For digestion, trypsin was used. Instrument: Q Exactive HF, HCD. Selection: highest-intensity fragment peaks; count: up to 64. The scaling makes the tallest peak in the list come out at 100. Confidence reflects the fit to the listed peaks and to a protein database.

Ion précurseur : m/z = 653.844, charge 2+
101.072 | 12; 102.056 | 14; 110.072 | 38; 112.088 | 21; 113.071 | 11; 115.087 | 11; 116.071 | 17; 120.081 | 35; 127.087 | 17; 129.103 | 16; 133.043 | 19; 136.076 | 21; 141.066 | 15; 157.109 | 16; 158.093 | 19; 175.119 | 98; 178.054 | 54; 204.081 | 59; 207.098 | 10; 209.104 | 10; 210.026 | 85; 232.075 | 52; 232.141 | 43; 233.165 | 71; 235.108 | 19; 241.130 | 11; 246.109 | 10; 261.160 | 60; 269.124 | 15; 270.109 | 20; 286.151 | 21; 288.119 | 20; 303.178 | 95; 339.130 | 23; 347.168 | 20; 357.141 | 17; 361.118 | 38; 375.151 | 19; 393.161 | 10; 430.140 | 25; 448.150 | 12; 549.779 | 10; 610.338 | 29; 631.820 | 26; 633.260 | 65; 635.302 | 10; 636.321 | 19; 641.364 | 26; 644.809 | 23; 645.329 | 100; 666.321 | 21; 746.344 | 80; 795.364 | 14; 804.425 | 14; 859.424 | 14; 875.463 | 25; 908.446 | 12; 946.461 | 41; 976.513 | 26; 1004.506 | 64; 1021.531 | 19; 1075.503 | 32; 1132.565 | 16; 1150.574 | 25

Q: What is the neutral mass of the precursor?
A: Computed: 1305.673 Da. Method: (m/z − 1.00728) × 2.

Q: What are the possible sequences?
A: RELIEYAEQR
Assignment confidence: 99%
Next best: -

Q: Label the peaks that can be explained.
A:
mz,ion
645.329,prec-NH3++
175.119,y1
303.178,y2
1004.506,b8
976.513,a8
641.364,b5
1150.574,y9
875.463,b7
136.076,immonium Y
286.151,b2
112.088,immonium R-NH3
666.321,y5
1021.531,y8
158.093,y1-NH3
1132.565,b9
157.109,y1-H2O
269.124,b2-NH3
102.056,immonium E
804.425,b6
795.364,y6
101.072,immonium Q
908.446,y7
Probable second peptide in the scan: C[+57.0215]AESILGNDDGR (2+, m/z 653.79): b2 232.075, y2 232.141, y3 347.168, b3 361.118, b4 448.150, y6 633.260, y7 746.344, y8 859.424, y9 946.461, y10 1075.503